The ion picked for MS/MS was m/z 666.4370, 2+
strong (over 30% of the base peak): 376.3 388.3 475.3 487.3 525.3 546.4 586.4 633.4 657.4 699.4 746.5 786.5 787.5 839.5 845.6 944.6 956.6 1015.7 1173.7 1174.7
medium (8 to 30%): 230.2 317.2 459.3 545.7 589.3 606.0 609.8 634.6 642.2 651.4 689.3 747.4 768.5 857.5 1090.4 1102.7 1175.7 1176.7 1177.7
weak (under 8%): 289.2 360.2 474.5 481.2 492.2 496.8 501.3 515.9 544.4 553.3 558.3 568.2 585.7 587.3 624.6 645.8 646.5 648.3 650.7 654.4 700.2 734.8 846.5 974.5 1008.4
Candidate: (+229.16)-SAVVLSAVK(+229.16), probability 99%
Modifications: a TMT 6/10/11-plex tag on the N-terminus and a TMT 6/10/11-plex tag on K9 | Formula: C55[13C]8H112N12[15N]2O16 | Share of listed intensity explained: 68% | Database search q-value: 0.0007 | Precursor neutral mass: 1330.859 Da
Peak assignments: 289.2 -> a1, 317.2 -> b1, 360.2 -> a2, 376.3 -> y1, 388.3 -> b2, 459.3 -> a3, 475.3 -> y2, 487.3 -> b3, 546.4 -> y3, 558.3 -> a4, 568.2 -> b4-H2O, 586.4 -> b4, 587.3 -> b4 iso1, 633.4 -> y4, 634.6 -> y4 iso1, 657.4 -> prec-H2O^2, 699.4 -> b5, 746.5 -> y5, 747.4 -> y5 iso1, 768.5 -> b6-H2O, 786.5 -> b6, 839.5 -> b7-H2O, 845.6 -> y6, 846.5 -> y6 iso1, 857.5 -> b7, 944.6 -> y7, 956.6 -> b8, 1015.7 -> y8

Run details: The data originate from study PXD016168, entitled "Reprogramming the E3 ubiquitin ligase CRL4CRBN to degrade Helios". Taxon: Homo sapiens. Conditions of this sample: run type: fraction series; strain: Jurkat; material: cells; health: T-cell acute lymphoblastic leukemia cell line; time: 4 hours; tmt channels: vehicle (DMSO) x3, ALV1 1 µM, ALV2 1 µM; fraction: 5. Digested with trypsin. Instrument used: Orbitrap Fusion Lumos. Fragmentation used: CID. Expect fragment mass errors of up to 0.5 m/z.